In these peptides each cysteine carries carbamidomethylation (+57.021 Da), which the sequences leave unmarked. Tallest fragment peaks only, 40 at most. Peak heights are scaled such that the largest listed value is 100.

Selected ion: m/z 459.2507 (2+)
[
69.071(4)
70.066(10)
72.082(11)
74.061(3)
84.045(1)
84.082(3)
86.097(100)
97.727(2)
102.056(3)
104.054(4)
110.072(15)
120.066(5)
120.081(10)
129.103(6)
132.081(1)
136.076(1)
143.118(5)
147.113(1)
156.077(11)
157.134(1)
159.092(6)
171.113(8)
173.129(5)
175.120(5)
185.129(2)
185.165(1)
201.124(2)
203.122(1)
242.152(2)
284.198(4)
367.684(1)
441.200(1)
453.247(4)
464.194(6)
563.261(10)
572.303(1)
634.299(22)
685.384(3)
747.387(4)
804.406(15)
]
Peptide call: IGIAVCER
Confidence in the match: very high
PTMs: only the fixed ones; Chemical formula: C38H68N12O12S; Theoretical neutral mass: 916.4800 Da
Labelled peaks:
| m/z | ion |
|---|---|
| 72.082 | imm(V) |
| 84.045 | imm(E-H2O) |
| 86.097 | imm(L/I) |
| 102.056 | imm(E) |
| 143.118 | a2 |
| 157.134 | IA-CO internal |
| 171.113 | b2 |
| 175.120 | y1 |
| 185.129 | IA internal |
| 242.152 | GIA internal |
| 284.198 | b3 |
| 464.194 | y3 |
| 563.261 | y4 |
| 634.299 | y5 |
| 747.387 | y6 |
| 804.406 | y7 |

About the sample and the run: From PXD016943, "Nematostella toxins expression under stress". The sample analysed here came from Nematostella vectensis. Sample details: material: whole polyps (3 females pooled); strain: North Carolina population; treatment: control (20 °C, normal conditions). Enzymatic digestion was performed using trypsin. Data were collected with HCD fragmentation on Q Exactive.